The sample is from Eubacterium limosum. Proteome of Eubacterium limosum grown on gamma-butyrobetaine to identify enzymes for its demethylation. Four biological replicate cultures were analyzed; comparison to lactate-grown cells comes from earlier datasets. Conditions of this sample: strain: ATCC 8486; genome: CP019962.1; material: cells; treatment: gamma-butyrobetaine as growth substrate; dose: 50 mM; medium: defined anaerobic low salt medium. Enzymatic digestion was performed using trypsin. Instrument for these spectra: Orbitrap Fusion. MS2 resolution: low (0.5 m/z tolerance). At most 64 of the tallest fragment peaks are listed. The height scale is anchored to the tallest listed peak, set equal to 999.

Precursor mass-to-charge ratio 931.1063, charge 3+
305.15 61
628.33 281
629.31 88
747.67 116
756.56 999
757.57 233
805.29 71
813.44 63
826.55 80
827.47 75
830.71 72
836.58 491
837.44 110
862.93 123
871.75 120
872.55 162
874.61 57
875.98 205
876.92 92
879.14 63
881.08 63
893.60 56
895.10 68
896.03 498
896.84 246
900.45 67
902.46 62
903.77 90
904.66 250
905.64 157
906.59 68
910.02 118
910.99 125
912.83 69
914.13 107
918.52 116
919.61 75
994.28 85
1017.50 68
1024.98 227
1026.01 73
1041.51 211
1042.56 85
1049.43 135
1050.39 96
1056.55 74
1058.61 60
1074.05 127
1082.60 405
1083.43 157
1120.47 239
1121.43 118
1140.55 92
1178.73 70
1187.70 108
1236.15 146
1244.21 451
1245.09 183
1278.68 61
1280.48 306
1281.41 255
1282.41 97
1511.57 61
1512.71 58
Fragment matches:
305.15  y3
628.33  y6
629.31  y6 isotope
756.56  y16++ or y7
805.29  b6
813.44  y8
826.55  b14++
836.58  y17++
862.93  y18-H2O++
871.75  y18++
875.98  b15++
900.45  b7-H2O
918.52  b7
919.61  b7 isotope
994.28  y20++
1041.51  y11
1042.56  y11 isotope
1049.43  b8
1050.39  b8 isotope
1058.61  y21++
1082.60  b20++
1120.47  b9
1121.43  b9 isotope
1140.55  y12
1187.70  b22++
1244.21  b23++
1278.68  b24-H2O++
1280.48  b10
1281.41  b10 isotope
1511.57  y16
1512.71  y16 isotope
Call: DYHFIELMAC[Carbamidomethyl]PGGC[Carbamidomethyl]VNGGGQPIISAK
Confidence: 0.99
Modifications: carbamidomethylation on C10 and carbamidomethylation on C14; Chemical formula: C121H187N33O37S3; Precursor error: +1.5 ppm; Cleavages seen: 12 of 25; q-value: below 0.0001; Observed mass: 2790.297 Da; Order not fixed by the main ion series: D1-I5, P11-C14, N16-G18, G19-Q20, P21-I22, S24-K26